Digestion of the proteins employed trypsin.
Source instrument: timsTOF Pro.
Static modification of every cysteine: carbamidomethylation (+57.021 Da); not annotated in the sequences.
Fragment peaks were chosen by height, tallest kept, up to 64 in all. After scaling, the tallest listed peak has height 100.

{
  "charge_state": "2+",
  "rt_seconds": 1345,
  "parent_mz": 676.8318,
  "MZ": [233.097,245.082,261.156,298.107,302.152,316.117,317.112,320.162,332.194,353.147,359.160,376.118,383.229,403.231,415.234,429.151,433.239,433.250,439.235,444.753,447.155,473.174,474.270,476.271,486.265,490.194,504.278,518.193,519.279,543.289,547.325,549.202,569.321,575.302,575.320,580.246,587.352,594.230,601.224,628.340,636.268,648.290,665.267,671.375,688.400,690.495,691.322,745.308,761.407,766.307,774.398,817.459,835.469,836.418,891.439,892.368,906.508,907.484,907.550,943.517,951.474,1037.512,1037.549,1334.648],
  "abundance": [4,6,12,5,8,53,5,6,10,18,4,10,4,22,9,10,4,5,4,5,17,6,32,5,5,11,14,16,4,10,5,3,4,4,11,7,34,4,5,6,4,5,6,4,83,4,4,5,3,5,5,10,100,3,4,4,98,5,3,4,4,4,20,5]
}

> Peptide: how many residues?
The peptide has 13 residues.

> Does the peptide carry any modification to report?
No, there is none to report.

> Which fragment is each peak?
835.469 [y8]; 906.508 [y9]; 688.400 [y7]; 316.117 [b3]; 587.352 [y6]; 474.270 [y5]; 403.231 [y4]; 1037.549 [y10]; 447.155 [b4]; 518.193 [b5]; 261.156 [y2]; 376.118 [internal DEM]; 332.194 [y3]; 817.459 [y8-18]; 302.152 [internal AFT-18]; 320.162 [internal AFT]; 665.267 [b6]; 444.753 [y9-18^2+]; 298.107 [b3-18]; 766.307 [b7]; 671.375 [y7-17]; 519.279 [y10^2+]

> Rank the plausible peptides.
ADEMAFTLAAANK, 0.99